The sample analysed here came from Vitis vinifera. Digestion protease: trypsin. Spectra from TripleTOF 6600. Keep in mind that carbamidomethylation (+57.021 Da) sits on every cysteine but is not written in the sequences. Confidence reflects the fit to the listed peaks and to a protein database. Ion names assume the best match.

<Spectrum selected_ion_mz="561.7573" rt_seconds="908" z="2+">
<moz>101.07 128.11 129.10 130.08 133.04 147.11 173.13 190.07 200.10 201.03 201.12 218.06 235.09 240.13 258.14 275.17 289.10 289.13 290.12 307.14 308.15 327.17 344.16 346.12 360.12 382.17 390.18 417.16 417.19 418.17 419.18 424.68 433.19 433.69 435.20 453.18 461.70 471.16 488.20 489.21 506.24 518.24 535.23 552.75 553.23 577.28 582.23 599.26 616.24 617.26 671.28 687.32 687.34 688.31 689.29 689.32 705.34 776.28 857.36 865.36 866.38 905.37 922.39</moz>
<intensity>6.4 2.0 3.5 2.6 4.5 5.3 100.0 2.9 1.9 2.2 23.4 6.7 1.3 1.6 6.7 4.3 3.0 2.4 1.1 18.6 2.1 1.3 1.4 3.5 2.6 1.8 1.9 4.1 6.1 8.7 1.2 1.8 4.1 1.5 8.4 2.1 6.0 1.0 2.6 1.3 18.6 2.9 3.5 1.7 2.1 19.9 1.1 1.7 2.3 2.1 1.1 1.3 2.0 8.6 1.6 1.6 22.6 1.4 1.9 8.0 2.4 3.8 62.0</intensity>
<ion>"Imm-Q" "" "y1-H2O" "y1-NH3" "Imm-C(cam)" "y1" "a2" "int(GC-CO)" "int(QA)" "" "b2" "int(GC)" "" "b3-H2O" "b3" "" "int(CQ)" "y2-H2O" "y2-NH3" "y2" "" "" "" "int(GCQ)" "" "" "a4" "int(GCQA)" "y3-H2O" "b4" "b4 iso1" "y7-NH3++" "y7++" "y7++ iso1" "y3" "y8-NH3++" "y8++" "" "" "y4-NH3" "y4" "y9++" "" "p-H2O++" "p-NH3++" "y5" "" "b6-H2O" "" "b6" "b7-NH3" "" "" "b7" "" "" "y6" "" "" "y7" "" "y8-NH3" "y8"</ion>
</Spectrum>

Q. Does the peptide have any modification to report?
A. No reportable modification.

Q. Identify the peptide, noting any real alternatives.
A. SLGCQAAQCK (confidence 99%)

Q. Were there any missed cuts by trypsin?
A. None were missed.